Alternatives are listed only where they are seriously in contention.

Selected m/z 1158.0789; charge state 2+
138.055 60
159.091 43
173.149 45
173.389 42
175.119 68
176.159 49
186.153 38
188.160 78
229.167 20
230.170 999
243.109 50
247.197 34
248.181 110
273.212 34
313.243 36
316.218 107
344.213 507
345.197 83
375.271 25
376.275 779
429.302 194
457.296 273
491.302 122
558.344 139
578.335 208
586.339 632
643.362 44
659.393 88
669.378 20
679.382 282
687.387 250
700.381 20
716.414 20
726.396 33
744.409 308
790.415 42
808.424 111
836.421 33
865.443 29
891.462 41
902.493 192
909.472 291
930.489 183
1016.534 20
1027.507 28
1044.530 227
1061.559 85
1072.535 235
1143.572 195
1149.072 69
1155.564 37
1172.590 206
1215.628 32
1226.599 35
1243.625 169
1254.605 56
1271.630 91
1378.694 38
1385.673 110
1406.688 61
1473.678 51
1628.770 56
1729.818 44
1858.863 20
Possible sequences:
#1 [TMT6plex]-NLETGWNQAYTETSDK[TMT6plex] (very strong)
Molecular formula: C95[13C]8H157N23[15N]2O35
Monoisotopic mass: 2314.1483 Da
Cleavages seen: 15 of 15
From protein: Muscle-specific protein 300 kDa (Msp300, M9MRD1)
Protein's organism: Drosophila melanogaster
Peak assignments:
376.275	y1
491.302	y2
578.335	y3
679.382	y4
808.424	y5
909.472	y6
1072.535	y7
1143.572	y8
1271.630	y9
1385.673	y10
1628.770	y12
1729.818	y13
1858.863	y14
344.213	b1
457.296	b2
586.339	b3
687.387	b4
744.409	b5
930.489	b6
1044.530	b7
1172.590	b8
1243.625	b9
1406.688	b10
790.415	y5-18
891.462	y6-18
1254.605	y9-17
669.378	b4-18
726.396	b5-18
1027.507	b7-17
1155.564	b8-17
1226.599	b9-17
316.218	a1
429.302	a2
558.344	a3
659.393	a4
716.414	a5
902.493	a6
1016.534	a7
1215.628	a9
1378.694	a10
1149.072	precursor-18^2
243.109	int(NQ)
159.091	imm. W
230.170	whole tag

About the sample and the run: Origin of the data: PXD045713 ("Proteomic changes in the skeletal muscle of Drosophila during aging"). Taxon: Drosophila melanogaster. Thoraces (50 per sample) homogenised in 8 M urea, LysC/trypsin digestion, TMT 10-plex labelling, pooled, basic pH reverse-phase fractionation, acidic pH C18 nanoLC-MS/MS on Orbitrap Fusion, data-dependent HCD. Conditions of this sample: run type: fraction series; strain: w1118; material: thorax (skeletal muscle), male; mixed conditions: age 1 week and 8 weeks; fraction: 13. Protease used: trypsin. The instrument in this experiment was Orbitrap Fusion; ions were fragmented by HCD.